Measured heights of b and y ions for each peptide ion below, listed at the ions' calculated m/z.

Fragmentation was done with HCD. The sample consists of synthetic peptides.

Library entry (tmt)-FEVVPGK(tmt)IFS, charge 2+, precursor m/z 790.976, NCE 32
377.239 ... 27 = b1
439.271 ... 4 = y6++
506.281 ... 49 = b2
605.350 ... 63 = b3
608.379 ... 26 = b7++
664.921 ... 45 = b8++
704.418 ... 93 = b4
738.455 ... 42 = b9++
780.482 ... 4 = y5
877.534 ... 100 = y6
976.603 ... 18 = y7
1075.671 ... 13 = y8
1204.714 ... 7 = y9

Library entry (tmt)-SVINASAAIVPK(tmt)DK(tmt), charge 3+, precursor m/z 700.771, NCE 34
317.202 ... 16 = b1
376.276 ... 40 = y1
416.271 ... 22 = b2
473.310 ... 100 = y4++
491.303 ... 8 = y2
522.845 ... 37 = y5++
529.355 ... 19 = b3
579.387 ... 9 = y6++
614.905 ... 8 = y7++
643.398 ... 16 = b4
650.424 ... 6 = y8++
693.940 ... 7 = y9++
714.435 ... 13 = b5
729.458 ... 6 = y10++
786.480 ... 8 = y11++
801.467 ... 8 = b6
805.506 ... 3 = b12++
843.022 ... 6 = y12++
848.561 ... 3 = y3
863.019 ... 14 = b13++
872.504 ... 14 = b7
892.556 ... 2 = y13++
943.541 ... 32 = b8
945.613 ... 64 = y4
1044.682 ... 13 = y5
1056.625 ... 12 = b9
1155.693 ... 7 = b10
1157.766 ... 3 = y6
1228.803 ... 2 = y7

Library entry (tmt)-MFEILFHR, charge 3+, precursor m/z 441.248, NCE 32
156.593 ... 4 = y2++
175.119 ... 23 = y1
230.127 ... 7 = y3++
286.669 ... 7 = y4++
312.178 ... 21 = y2
343.211 ... 1 = y5++
361.211 ... 18 = b1
459.246 ... 69 = y3
508.279 ... 36 = b2
572.330 ... 53 = y4
637.322 ... 100 = b3
685.414 ... 9 = y5
750.406 ... 31 = b4
814.457 ... 1 = y6
863.490 ... 4 = b5

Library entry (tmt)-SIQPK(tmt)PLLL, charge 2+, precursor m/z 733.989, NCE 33
245.186 ... 3 = y2
317.202 ... 24 = b1
430.286 ... 26 = b2
455.323 ... 20 = y4
506.831 ... 73 = b5++
555.358 ... 4 = b6++
558.345 ... 55 = b3
611.900 ... 79 = b7++
655.398 ... 3 = b4
668.442 ... 100 = b8++
812.581 ... 4 = y5
909.633 ... 38 = y6
1012.656 ... 6 = b5
1037.692 ... 7 = y7
1150.776 ... 6 = y8

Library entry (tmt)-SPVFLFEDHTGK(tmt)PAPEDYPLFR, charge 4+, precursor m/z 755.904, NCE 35
175.119 ... 44 = y1
317.202 ... 33 = b1
513.323 ... 55 = b3
518.759 ... 8 = y8++
532.324 ... 20 = y4
606.338 ... 28 = b12+++
619.667 ... 9 = y14+++
651.340 ... 20 = b9++
660.392 ... 100 = b4
662.368 ... 31 = b14+++
695.388 ... 100 = y5
701.864 ... 9 = b10++
773.476 ... 64 = b5
776.076 ... 17 = b17+++
781.432 ... 10 = y11++
809.943 ... 48 = y12++
830.430 ... 10 = b18+++
860.467 ... 63 = y13++
920.544 ... 20 = b6
928.996 ... 29 = y14++
939.457 ... 10 = y7
949.498 ... 8 = b21+++
986.510 ... 16 = y15++
1036.510 ... 44 = y8
1049.587 ... 18 = b7
1051.031 ... 23 = y16++
1107.547 ... 9 = y9
1124.565 ... 12 = y17++
1164.614 ... 50 = b8
1204.600 ... 75 = y10
1352.702 ... 9 = y21++

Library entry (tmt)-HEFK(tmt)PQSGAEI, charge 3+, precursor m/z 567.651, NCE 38
132.102 ... 19 = y1
261.145 ... 2 = y2
322.174 ... 3 = b3++
367.229 ... 8 = b1
496.272 ... 9 = b2
500.803 ... 100 = b4++
549.329 ... 4 = b5++
613.358 ... 15 = b6++
643.340 ... 5 = b3
656.874 ... 10 = b7++
685.385 ... 35 = b8++
720.904 ... 27 = b9++
785.425 ... 18 = b10++
1000.598 ... 2 = b4

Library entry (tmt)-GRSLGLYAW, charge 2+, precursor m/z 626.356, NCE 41
205.097 ... 100 = y1
276.134 ... 37 = y2
350.719 ... 58 = b5++
407.261 ... 48 = b6++
443.293 ... 10 = b2
488.793 ... 58 = b7++
524.311 ... 10 = b8++
530.325 ... 4 = b3
643.409 ... 6 = b4
700.430 ... 60 = b5
813.514 ... 79 = b6
976.578 ... 33 = b7
1047.615 ... 8 = b8

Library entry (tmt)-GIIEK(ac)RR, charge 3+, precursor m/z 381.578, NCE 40
175.119 ... 55 = y1
251.166 ... 46 = y3++
287.192 ... 71 = b1
315.688 ... 4 = y4++
372.230 ... 9 = y5++
400.276 ... 100 = b2
513.360 ... 16 = b3
642.402 ... 10 = b4

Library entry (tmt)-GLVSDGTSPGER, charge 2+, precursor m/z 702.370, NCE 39
175.119 ... 46 = y1
287.192 ... 26 = b1
304.162 ... 2 = y2
400.276 ... 35 = b2
458.236 ... 23 = y4
499.344 ... 27 = b3
545.268 ... 5 = y5
586.376 ... 9 = b4
646.315 ... 2 = y6
701.403 ... 57 = b5
703.337 ... 100 = y7
758.425 ... 12 = b6
818.364 ... 5 = y8
859.472 ... 17 = b7
905.396 ... 16 = y9
946.504 ... 20 = b8
1004.464 ... 12 = y10
1100.578 ... 2 = b10
1117.548 ... 6 = y11

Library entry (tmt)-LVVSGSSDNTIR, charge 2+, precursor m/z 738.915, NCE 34
175.119 ... 49 = y1
288.203 ... 8 = y2
343.254 ... 100 = b1
389.251 ... 5 = y3
442.323 ... 92 = b2
503.294 ... 98 = y4
541.391 ... 49 = b3
618.321 ... 3 = y5
628.423 ... 21 = b4
685.445 ... 11 = b5
705.353 ... 3 = y6
772.477 ... 12 = b6
792.385 ... 5 = y7
849.406 ... 20 = y8
859.509 ... 6 = b7
936.438 ... 52 = y9
974.536 ... 53 = b8
1035.506 ... 54 = y10
1088.578 ... 10 = b9
1134.575 ... 59 = y11
1189.626 ... 16 = b10
1302.710 ... 8 = b11

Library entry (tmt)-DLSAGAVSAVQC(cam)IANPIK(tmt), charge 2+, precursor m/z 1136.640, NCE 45
345.197 ... 100 = b1
376.276 ... 67 = y1
458.281 ... 41 = b2
489.360 ... 12 = y2
545.313 ... 54 = b3
586.413 ... 56 = y3
616.350 ... 30 = b4
673.372 ... 85 = b5
700.456 ... 6 = y4
744.409 ... 91 = b6
843.477 ... 49 = b7
930.509 ... 39 = b8
1001.547 ... 26 = b9
1100.615 ... 10 = b10

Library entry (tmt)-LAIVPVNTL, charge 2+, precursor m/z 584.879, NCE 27
132.102 ... 1 = y1
233.150 ... 20 = y2
343.254 ... 1 = b1
347.193 ... 7 = y3
414.291 ... 3 = b2
527.375 ... 16 = b3
543.314 ... 19 = y5
626.444 ... 100 = b4
642.382 ... 1 = y6
723.497 ... 2 = b5
822.565 ... 40 = b6
936.608 ... 17 = b7